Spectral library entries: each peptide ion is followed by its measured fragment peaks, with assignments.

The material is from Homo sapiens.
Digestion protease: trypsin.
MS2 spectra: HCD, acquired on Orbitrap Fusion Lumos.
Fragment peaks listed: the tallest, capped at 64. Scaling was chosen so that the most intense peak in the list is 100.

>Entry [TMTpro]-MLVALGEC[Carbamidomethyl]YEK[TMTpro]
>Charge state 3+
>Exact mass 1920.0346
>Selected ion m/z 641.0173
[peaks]
120.080 (6) 136.075 (29)(immonium Y) 171.112 (3)(VA internal) 185.128 (2)(AL internal) 187.071 (8)(GE internal)
230.170 (7) 233.180 (3) 242.149 (2)(ALG internal) 256.092 (5) 265.118 (3)
272.069 (3)(EC[Carbamidomethyl]-H2O internal) 279.079 (3) 290.080 (3)(EC[Carbamidomethyl] internal) 296.106 (15)(C[Carbamidomethyl]Y-CO internal) 300.155 (4)(LGE internal)
305.214 (10)(whole tag) 323.224 (3) 324.100 (3)(C[Carbamidomethyl]Y internal) 324.707 (5) 329.091 (2)(GEC[Carbamidomethyl]-H2O internal)
347.101 (5)(GEC[Carbamidomethyl] internal) 360.225 (9) 388.288 (5) 408.259 (4)(a1) 416.768 (3)
418.298 (5) 420.241 (3) 436.254 (20)(b1) 445.278 (3) 451.320 (64)(y1)
453.143 (3)(EC[Carbamidomethyl]Y internal) 521.344 (3)(a2) 531.382 (3) 540.294 (2) 549.339 (39)(b2)
562.351 (11)(y2-H2O) 564.404 (5) 580.362 (53)(y2) 620.412 (5)(a3) 648.407 (65)(b3)
661.456 (7) 662.343 (3) 691.449 (3)(a4) 718.442 (3) 719.444 (100)(b4)
720.385 (3) 725.415 (3)(y3-H2O) 741.398 (4) 741.900 (7) 743.425 (33)(y3)
767.425 (2) 804.532 (3)(a5) 822.931 (2) 823.431 (4) 832.527 (25)(b5)
858.950 (5) 889.549 (17)(b6) 894.468 (3) 903.456 (13)(y4) 990.595 (3)(a7)
1018.591 (16)(b7) 1032.496 (2)(y5) 1087.612 (8) 1089.519 (7)(y6)
$$$$
Estimated confidence: 0.99

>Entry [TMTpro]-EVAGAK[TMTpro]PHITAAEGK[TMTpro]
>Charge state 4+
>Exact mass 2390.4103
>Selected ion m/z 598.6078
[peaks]
166.061 (1) 173.092 (2)(TA internal) 194.647 (1) 207.124 (14)(PH-CO internal) 230.170 (4)
235.118 (10)(PH internal) 302.684 (1) 305.214 (7)(whole tag) 331.195 (1) 348.202 (2)(PHI internal)
388.287 (9) 388.912 (2) 405.314 (2) 431.239 (2) 434.256 (5)(b1)
451.319 (6)(y1) 457.617 (14) 466.615 (1) 466.949 (28)(b8 3+) 495.312 (7)
504.643 (5)(b9 3+) 508.340 (23)(y2) 523.655 (2) 530.361 (2)(K[TMTpro]P internal) 532.322 (10)
538.326 (9)(b10 3+) 547.330 (1) 556.001 (5) 561.367 (3)(GAK[TMTpro] internal) 562.005 (7)(b11 3+)
566.834 (3) 568.867 (8) 582.363 (6) 582.864 (100)(b6 2+) 585.684 (4)(b12 3+)
594.107 (2)(parent-H2O 4+) 604.361 (4)(b3) 614.353 (2)(y9 2+) 619.371 (3)(y3-H2O) 628.697 (2)(b13 3+)
631.390 (3)(b7 2+) 632.403 (2)(AGAK[TMTpro] internal) 637.382 (15)(y3) 661.382 (8)(b4) 685.922 (4)
699.919 (13)(b8 2+) 704.424 (1)(a5) 708.419 (17)(y4) 732.419 (5)(b5) 744.430 (3)
749.445 (3) 779.456 (13)(y5) 862.491 (2)(y6-H2O) 880.503 (23)(y6) 993.586 (4)(y7)
1004.582 (2) 1007.594 (2) 1008.597 (2) 1009.600 (3) 1036.072 (1)
1039.082 (1) 1040.086 (2) 1041.089 (3) 1227.696 (2)(y9)
$$$$
Estimated confidence: 0.99